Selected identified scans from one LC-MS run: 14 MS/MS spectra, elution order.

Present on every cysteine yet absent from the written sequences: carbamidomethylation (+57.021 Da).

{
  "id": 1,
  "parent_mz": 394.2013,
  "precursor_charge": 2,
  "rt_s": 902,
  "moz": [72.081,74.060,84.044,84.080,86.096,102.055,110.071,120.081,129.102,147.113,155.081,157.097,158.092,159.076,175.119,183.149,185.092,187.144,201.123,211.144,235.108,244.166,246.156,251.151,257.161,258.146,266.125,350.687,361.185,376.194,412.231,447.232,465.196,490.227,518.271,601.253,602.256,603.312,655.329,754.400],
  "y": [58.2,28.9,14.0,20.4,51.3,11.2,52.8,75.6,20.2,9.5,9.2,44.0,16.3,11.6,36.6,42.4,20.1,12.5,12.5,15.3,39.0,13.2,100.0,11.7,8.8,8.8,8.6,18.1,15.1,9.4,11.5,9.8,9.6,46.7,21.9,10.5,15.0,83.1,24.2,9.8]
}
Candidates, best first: {"SPLEDAR": "99%"}
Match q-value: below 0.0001
Source protein: Elongation factor G, mitochondrial (TGME49_260170, S8GCD1)
Residues: 381-387
Measured neutral mass: 786.388 Da
Annotation: y(1) = 175.119 | y(2) = 246.156 | y(3) = 361.185 | y(4) = 490.227 | y(5) = 603.312 | y(6)^2 = 350.687 | b(2) = 185.092 | y(1)-NH3 = 158.092 | a(2) = 157.097 | int(PL-CO) = 183.149 | int(PL) = 211.144 | imm. E-H2O = 84.044 | imm. L/I = 86.096 | imm. E = 102.055
Likely interfering peptide: TGGPIVHAASGGR (3+), giving b(2) = 159.076 | y(4) = 376.194 | y(5) = 447.232 | y(6) = 518.271 | y(7) = 655.329 | y(8) = 754.400

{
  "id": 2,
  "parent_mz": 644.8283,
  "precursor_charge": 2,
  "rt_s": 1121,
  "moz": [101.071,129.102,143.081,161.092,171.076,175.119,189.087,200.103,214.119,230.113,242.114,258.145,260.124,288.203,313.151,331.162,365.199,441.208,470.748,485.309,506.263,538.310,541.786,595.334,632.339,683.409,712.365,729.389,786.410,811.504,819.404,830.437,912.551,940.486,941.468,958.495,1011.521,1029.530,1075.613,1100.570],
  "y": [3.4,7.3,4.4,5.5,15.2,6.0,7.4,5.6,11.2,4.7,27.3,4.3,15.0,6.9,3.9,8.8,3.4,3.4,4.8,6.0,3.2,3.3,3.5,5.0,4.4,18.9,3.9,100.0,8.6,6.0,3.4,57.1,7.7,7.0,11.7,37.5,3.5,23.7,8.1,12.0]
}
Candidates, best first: {"TSAAQTPSQELR": "99%"}
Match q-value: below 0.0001
Source protein: PWI domain-containing protein (TGME49_270770, S8EYE3)
Residues: 615-626
Measured neutral mass: 1287.642 Da
Annotation: y(1) = 175.119 | y(2) = 288.203 | y(5) = 632.339 | y(6) = 729.389 | y(6)^2 = 365.199 | y(7) = 830.437 | y(8) = 958.495 | y(9) = 1029.530 | y(10) = 1100.570 | b(2) = 189.087 | b(3) = 260.124 | b(4) = 331.162 | y(6)-NH3 = 712.365 | y(8)-H2O = 940.486 | y(8)-NH3 = 941.468 | y(8)-H2O^2 = 470.748 | y(9)-H2O = 1011.521 | y(9)-H2O^2 = 506.263 | y(10)-H2O^2 = 541.786 | b(2)-H2O = 171.076 | b(3)-H2O = 242.114 | b(4)-H2O = 313.151 | b(5)-H2O = 441.208 | a(2) = 161.092 | int(AA) = 143.081 | int(AQ) = 200.103 | int(QT) = 230.113 | imm. Q = 101.071
Likely interfering peptide: VNYTKPTPIQK (2+), giving b(2) = 214.119 | y(4) = 485.309 | y(6) = 683.409 | y(7) = 811.504 | y(8) = 912.551 | y(9) = 1075.613

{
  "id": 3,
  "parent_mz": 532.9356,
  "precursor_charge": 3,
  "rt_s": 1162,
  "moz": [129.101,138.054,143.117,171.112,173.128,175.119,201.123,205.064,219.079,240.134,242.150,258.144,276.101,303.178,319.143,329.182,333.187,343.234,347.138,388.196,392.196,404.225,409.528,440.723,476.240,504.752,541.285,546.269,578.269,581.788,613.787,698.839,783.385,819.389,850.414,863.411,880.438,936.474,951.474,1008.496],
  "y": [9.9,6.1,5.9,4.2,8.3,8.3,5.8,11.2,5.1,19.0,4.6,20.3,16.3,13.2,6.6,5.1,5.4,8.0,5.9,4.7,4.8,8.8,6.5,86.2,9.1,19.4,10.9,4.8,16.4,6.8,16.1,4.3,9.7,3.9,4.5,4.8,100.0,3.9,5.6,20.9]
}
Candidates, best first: {"LSGLAM[+15.9949]GAPGGQHASAR": "99%"}
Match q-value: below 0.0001
Source protein: RNA recognition motif-containing protein (TGME49_320100, A0A125YP27)
Residues: 1142-1158
Measured neutral mass: 1595.785 Da
Annotation: y(1) = 175.119 | y(3) = 333.187 | y(4) = 404.225 | y(5) = 541.285 | y(8) = 783.385 | y(8)^2 = 392.196 | y(9) = 880.438 | y(9)^2 = 440.723 | y(10) = 951.474 | y(10)^2 = 476.240 | y(11) = 1008.496 | y(11)^2 = 504.752 | y(12)^2 = 578.269 | y(13)^2 = 613.787 | y(15)^2 = 698.839 | b(2) = 201.123 | b(3) = 258.144 | y(9)-NH3 = 863.411 | y(12)-CH4SO^2 = 546.269 | y(13)-CH4SO^2 = 581.788 | b(3)-H2O = 240.134 | a(2) = 173.128 | int(GL-CO) = 143.117 | int(GL) = 171.112 | int(M[+15.9949]G) = 205.064 | int(AM[+15.9949]) = 219.079 | int(GLA) = 242.150 | int(AM[+15.9949]G) = 276.101 | int(SGLA) = 329.182 | int(AM[+15.9949]GA) = 347.138

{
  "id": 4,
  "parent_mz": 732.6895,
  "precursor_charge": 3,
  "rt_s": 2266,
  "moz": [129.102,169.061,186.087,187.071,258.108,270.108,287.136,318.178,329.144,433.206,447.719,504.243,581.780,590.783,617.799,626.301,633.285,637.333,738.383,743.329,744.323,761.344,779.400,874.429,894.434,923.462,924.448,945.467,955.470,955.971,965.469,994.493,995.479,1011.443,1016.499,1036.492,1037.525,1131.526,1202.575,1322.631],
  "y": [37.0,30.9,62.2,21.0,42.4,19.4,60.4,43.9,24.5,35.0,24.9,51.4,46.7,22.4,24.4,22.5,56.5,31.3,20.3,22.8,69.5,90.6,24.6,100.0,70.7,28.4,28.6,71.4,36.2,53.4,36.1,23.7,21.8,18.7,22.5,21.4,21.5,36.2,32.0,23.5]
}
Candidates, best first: {"GQTPPKENAAADAAIQEADGNK": "99%"}
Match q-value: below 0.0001
Source protein: Transmembrane protein (TGME49_204340, S8F2P8)
Residues: 443-464
Measured neutral mass: 2195.047 Da
Annotation: y(3) = 318.178 | y(4) = 433.206 | y(5) = 504.243 | y(6) = 633.285 | y(7) = 761.344 | y(8) = 874.429 | y(9) = 945.467 | y(10) = 1016.499 | y(11) = 1131.526 | y(12) = 1202.575 | y(19)^2 = 955.470 | b(2) = 186.087 | b(3) = 287.136 | b(7) = 738.383 | b(9) = 923.462 | b(10) = 994.493 | b(12)^2 = 590.783 | b(13)^2 = 626.301 | b(14) = 1322.631 | y(1)-H2O = 129.102 | y(7)-H2O = 743.329 | y(7)-NH3 = 744.323 | b(2)-NH3 = 169.061 | b(3)-NH3 = 270.108 | b(12)-H2O^2 = 581.780 | b(13)-NH3^2 = 617.799 | int(AD) = 187.071 | int(QE) = 258.108 | int(QEA) = 329.144 | int(PPKENA) = 637.333 | y(19)^2 isotope = 955.971

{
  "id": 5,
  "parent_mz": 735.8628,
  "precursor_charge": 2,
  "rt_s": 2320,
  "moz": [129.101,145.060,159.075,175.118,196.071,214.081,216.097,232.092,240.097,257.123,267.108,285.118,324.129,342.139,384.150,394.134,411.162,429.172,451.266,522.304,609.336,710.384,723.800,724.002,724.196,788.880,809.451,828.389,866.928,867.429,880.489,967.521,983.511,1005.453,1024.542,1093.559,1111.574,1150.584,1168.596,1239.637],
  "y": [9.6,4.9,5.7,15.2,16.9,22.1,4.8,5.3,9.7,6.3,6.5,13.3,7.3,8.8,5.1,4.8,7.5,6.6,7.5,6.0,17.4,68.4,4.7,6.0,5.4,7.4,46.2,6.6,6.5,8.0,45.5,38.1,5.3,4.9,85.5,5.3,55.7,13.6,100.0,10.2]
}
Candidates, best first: {"GSSAGSGSAVTSAYLR": "99%"}
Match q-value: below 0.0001
Source protein: Transmembrane protein (TGME49_307860, S8EUA3)
Residues: 1123-1138
Measured neutral mass: 1469.711 Da
Annotation: y(1) = 175.118 | y(3) = 451.266 | y(4) = 522.304 | y(5) = 609.336 | y(6) = 710.384 | y(7) = 809.451 | y(8) = 880.489 | y(9) = 967.521 | y(10) = 1024.542 | y(11) = 1111.574 | y(12) = 1168.596 | y(13) = 1239.637 | b(2) = 145.060 | b(3) = 232.092 | y(11)-H2O = 1093.559 | y(12)-H2O = 1150.584 | b(3)-H2O = 214.081 | b(4)-H2O = 285.118 | b(5)-H2O = 342.139 | b(6)-H2O = 429.172 | int(SA) = 159.075 | int(SAG) = 216.097

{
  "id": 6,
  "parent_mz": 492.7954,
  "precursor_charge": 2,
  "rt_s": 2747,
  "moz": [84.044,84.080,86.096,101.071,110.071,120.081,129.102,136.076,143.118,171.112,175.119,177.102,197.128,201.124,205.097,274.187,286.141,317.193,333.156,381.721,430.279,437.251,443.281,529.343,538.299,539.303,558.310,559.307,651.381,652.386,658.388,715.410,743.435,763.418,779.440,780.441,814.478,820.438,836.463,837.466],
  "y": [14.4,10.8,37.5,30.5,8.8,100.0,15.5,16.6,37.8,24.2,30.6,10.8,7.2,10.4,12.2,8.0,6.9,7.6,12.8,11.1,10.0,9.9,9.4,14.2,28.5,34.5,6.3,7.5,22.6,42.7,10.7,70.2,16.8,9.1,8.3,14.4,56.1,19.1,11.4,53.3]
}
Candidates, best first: {"AVVGEVLAAR": "99%"}
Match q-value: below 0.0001
Source protein: Nucleolar protein 56 (TGME49_247470, A0A125YGZ7)
Residues: 316-325
Measured neutral mass: 983.576 Da
Annotation: y(1) = 175.119 | y(3) = 317.193 | y(4) = 430.279 | y(5) = 529.343 | y(6) = 658.388 | y(7) = 715.410 | y(8) = 814.478 | b(2) = 171.112 | a(2) = 143.118 | int(VGE) = 286.141 | imm. E-H2O = 84.044 | imm. L/I = 86.096

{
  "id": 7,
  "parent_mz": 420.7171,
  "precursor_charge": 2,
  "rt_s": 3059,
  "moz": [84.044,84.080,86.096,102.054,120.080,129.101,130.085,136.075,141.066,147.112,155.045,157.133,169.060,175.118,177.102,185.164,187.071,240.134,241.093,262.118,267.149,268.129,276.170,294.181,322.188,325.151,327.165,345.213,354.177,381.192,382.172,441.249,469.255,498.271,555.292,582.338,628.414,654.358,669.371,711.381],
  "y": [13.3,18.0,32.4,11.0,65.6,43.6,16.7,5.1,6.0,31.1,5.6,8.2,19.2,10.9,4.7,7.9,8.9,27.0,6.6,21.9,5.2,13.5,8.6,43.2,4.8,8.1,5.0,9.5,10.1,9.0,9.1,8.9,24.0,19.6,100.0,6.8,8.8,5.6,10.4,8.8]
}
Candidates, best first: {"EGVGGFFK": "99%"}
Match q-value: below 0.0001
Source protein: Chorein N-terminal domain-containing protein (TGME49_291180, S8F0C5)
Residues: 5059-5066
Measured neutral mass: 839.420 Da
Annotation: y(1) = 147.112 | y(2) = 294.181 | y(3) = 441.249 | y(4) = 498.271 | y(5) = 555.292 | y(6) = 654.358 | y(7) = 711.381 | b(2) = 187.071 | y(1)-H2O = 129.101 | y(1)-NH3 = 130.085 | y(2)-H2O = 276.170 | b(2)-H2O = 169.060 | b(3)-H2O = 268.129 | b(4)-H2O = 325.151 | b(5)-H2O = 382.172 | a(1) = 102.054 | int(GGF) = 262.118 | imm. E-H2O = 84.044 | imm. K-NH3 = 84.080 | imm. F = 120.080

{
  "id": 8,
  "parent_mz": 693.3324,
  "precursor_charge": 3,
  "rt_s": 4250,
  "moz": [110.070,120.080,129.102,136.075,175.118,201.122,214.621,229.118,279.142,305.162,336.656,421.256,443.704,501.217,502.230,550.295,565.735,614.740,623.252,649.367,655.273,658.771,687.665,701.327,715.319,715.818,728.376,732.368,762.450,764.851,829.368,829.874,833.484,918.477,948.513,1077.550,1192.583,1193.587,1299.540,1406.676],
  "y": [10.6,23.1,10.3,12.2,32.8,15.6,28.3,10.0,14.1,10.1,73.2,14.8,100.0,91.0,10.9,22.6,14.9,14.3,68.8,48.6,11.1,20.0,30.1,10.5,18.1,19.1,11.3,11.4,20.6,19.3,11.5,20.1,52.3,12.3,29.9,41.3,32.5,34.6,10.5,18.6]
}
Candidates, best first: {"RRDEDVDDEDAIVEVFR": "99%"}
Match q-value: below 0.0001
Source protein: Transcription elongation factor SPT6 (SPT6, S8ESH5)
Residues: 2551-2567
Measured neutral mass: 2076.975 Da
Annotation: y(1) = 175.118 | y(3) = 421.256 | y(4) = 550.295 | y(5) = 649.367 | y(6) = 762.450 | y(7) = 833.484 | y(8) = 948.513 | y(9) = 1077.550 | y(10) = 1192.583 | y(12) = 1406.676 | b(3)^2 = 214.621 | b(4)^2 = 279.142 | b(5)^2 = 336.656 | b(7)^2 = 443.704 | b(8)^2 = 501.217 | b(9)^2 = 565.735 | b(10)^2 = 623.252 | b(11)^2 = 658.771 | b(12)^2 = 715.319 | b(13)^2 = 764.851 | b(14)^2 = 829.368 | y(2)-NH3 = 305.162 | b(5)-NH3 = 655.273 | b(10)-NH3^2 = 614.740 | int(VE-CO) = 201.122 | int(VE) = 229.118 | imm. F = 120.080 | b(12)^2 isotope = 715.818 | b(14)^2 isotope = 829.874 | y(10) isotope = 1193.587

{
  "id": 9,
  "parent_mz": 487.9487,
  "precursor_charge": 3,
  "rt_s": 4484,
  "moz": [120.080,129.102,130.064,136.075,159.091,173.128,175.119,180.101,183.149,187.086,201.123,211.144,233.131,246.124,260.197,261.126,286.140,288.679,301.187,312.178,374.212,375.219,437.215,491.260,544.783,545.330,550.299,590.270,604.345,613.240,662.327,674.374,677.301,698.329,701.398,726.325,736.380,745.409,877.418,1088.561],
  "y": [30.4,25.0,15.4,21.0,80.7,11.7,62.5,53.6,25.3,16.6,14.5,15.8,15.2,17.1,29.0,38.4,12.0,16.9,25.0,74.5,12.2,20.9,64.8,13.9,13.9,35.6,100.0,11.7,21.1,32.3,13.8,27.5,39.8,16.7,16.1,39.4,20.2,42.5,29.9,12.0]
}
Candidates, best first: {"TKNFLLAEAVDLK": "99%"}
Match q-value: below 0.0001
Measured neutral mass: 1460.824 Da
Annotation: y(2) = 260.197 | y(3) = 375.219 | y(5) = 545.330 | y(6) = 674.374 | y(7) = 745.409 | b(4) = 491.260 | b(5) = 604.345 | y(1)-H2O = 129.102 | imm. F = 120.080
Likely interfering peptide: GVDHGM[+15.9949]LWLFDR (3+), giving y(1) = 175.119 | y(3) = 437.215 | y(4) = 550.299 | b(6) = 613.240 | b(7) = 726.325 | y(5) = 736.380

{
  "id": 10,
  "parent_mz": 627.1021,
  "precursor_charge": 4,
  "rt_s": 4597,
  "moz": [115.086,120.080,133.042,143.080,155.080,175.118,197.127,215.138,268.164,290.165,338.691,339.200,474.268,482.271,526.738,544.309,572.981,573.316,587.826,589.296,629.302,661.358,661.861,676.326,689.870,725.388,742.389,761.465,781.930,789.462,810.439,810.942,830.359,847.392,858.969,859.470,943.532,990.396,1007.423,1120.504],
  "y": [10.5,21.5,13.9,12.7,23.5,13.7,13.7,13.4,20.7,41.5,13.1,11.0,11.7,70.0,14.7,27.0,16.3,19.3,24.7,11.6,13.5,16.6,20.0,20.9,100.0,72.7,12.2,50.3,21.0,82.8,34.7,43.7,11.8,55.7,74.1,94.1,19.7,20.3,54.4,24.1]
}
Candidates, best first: {"DRPLPPLPGLAGFSPPRPHVGTAR": "99%"}
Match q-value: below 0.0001
Source protein: Transmembrane protein (TGME49_272390, S8G9X7)
Residues: 827-850
Measured neutral mass: 2504.379 Da
Annotation: y(1) = 175.118 | y(10)^2 = 544.309 | y(11)^2 = 587.826 | y(12)^2 = 661.358 | y(13)^2 = 689.870 | y(14)^2 = 725.388 | y(15)^2 = 781.930 | y(16)^2 = 810.439 | y(17)^2 = 858.969 | y(17)^3 = 572.981 | b(4) = 482.271 | b(5)^2 = 290.165 | b(6)^2 = 338.691 | b(7) = 789.462 | b(9) = 943.532 | a(7) = 761.465 | int(PG) = 155.080 | int(LPG) = 268.164 | int(PGLA) = 339.200 | imm. F = 120.080 | y(17)^3 isotope = 573.316 | y(12)^2 isotope = 661.861 | y(16)^2 isotope = 810.942 | y(17)^2 isotope = 859.470

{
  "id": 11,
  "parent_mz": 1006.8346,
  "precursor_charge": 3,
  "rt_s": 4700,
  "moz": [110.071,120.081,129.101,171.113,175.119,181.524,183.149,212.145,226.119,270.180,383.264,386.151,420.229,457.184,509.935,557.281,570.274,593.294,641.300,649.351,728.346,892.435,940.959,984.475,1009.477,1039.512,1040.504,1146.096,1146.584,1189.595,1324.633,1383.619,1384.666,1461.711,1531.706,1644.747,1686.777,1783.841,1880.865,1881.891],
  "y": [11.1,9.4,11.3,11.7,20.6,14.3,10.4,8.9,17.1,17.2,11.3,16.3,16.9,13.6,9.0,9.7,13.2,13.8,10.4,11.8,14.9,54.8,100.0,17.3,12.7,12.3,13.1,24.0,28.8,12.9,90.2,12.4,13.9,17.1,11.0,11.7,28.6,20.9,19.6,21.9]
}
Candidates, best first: {"APQCLASPLLSPPPQHPFASSQNPSSFR": "90%"}
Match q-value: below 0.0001
Source protein: Uncharacterized protein (TGME49_216780, S8EQB5)
Residues: 443-470
Measured neutral mass: 3017.482 Da
Annotation: y(1) = 175.119 | y(5) = 593.294 | y(9) = 1009.477 | y(12) = 1324.633 | y(13) = 1461.711 | y(15) = 1686.777 | y(16) = 1783.841 | y(16)^2 = 892.435 | y(17)^2 = 940.959 | y(18)^2 = 984.475 | y(21)^2 = 1146.096 | y(22)^2 = 1189.595 | b(4) = 457.184 | b(5) = 570.274 | b(6) = 641.300 | b(7) = 728.346 | b(20)-NH3^2 = 1040.504 | int(PQ) = 226.119 | int(PQC) = 386.151 | int(PPPQ) = 420.229 | imm. H = 110.071 | imm. F = 120.081

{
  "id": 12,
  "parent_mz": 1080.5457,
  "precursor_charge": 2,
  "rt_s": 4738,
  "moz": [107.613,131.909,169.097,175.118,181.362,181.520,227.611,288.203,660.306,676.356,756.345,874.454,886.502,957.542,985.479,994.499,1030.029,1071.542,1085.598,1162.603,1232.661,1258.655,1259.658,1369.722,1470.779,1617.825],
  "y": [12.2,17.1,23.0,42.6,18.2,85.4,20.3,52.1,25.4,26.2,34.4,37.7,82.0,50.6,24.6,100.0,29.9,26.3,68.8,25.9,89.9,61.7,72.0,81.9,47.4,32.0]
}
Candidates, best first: {"TAPGSFETHFQAPILSSVDR": "99%"}
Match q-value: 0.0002
Source protein: Transmembrane protein (TGME49_253370, S8GTD8)
Residues: 1094-1113
Measured neutral mass: 2159.077 Da
Annotation: y(1) = 175.118 | y(6) = 676.356 | y(8) = 886.502 | y(9) = 957.542 | y(10) = 1085.598 | y(11) = 1232.661 | y(12) = 1369.722 | y(13) = 1470.779 | y(18)^2 = 994.499 | y(19)^2 = 1030.029 | y(18)-H2O^2 = 985.479 | precursor-H2O^2 = 1071.542 | int(AP) = 169.097

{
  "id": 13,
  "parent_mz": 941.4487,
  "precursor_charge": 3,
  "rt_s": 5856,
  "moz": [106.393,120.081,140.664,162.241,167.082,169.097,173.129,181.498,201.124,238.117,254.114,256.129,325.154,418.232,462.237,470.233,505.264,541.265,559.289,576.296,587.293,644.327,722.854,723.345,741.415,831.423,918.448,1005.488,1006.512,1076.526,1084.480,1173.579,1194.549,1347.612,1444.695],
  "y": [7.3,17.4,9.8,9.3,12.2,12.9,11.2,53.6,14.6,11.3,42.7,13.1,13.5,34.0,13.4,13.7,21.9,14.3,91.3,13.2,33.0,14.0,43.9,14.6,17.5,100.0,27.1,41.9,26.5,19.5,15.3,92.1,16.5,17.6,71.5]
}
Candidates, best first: {"SLQSLDWFGCLAPSSPASSPSAASPSSK": "90%"}
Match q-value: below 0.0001
Source protein: Transcription factor/nuclear export subunit 2 (TGME49_270930, S8F4P7)
Residues: 1876-1903
Measured neutral mass: 2821.324 Da
Annotation: y(4) = 418.232 | y(5) = 505.264 | y(6) = 576.296 | y(9) = 831.423 | y(10) = 918.448 | y(11) = 1005.488 | y(12) = 1076.526 | y(13) = 1173.579 | y(13)^2 = 587.293 | y(16) = 1444.695 | y(16)^2 = 722.854 | b(2) = 201.124 | b(6) = 644.327 | a(2) = 173.129 | int(AP) = 169.097 | int(APS-H2O) = 238.117 | int(APS) = 256.129 | imm. F = 120.081

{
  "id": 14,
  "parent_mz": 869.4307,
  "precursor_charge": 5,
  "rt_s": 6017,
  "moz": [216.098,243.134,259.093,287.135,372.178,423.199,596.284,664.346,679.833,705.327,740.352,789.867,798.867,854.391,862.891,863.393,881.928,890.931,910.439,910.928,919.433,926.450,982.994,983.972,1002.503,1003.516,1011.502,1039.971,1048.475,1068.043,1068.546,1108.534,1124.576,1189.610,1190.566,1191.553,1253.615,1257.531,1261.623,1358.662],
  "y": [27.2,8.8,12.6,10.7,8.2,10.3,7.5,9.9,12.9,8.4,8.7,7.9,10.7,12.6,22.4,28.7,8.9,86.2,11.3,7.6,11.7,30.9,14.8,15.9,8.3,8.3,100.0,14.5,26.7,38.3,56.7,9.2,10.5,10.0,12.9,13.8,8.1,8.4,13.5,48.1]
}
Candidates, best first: {"TNASENPEEREPLEQIEEILGLAPSTHPPKETTGPTMDGK": "90%"}
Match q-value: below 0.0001
Source protein: Kinesin heavy chain, putative (TGME49_273560, A0A125YU28)
Residues: 1089-1128
Measured neutral mass: 4342.117 Da
Annotation: y(7) = 705.327 | y(13) = 1358.662 | y(13)^2 = 679.833 | y(17)^2 = 890.931 | y(18)^2 = 926.450 | y(19)^2 = 982.994 | y(20)^2 = 1011.502 | y(21)^2 = 1068.043 | y(22)^2 = 1124.576 | b(2) = 216.098 | b(3) = 287.135 | b(11) = 1257.531 | b(14)^2 = 798.867 | b(15)^2 = 862.891 | b(16)^2 = 919.433 | b(18)^2 = 1048.475 | y(17)-H2O^2 = 881.928 | y(20)-H2O^2 = 1002.503 | b(16)-NH3^2 = 910.928 | b(18)-NH3^2 = 1039.971 | int(LE) = 243.134 | int(EE) = 259.093 | int(IEE) = 372.178 | int(PSTH) = 423.199 | b(15)^2 isotope = 863.393 | y(21)^2 isotope = 1068.546

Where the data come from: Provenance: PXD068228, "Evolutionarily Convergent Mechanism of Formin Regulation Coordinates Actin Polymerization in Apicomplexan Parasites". Organism of origin: Toxoplasma gondii ME49. Recorded for this sample: strain: ME49; extract: in-gel tryptic digest. Protein digestion was performed with trypsin. Measurements were performed with Orbitrap Eclipse as the instrument.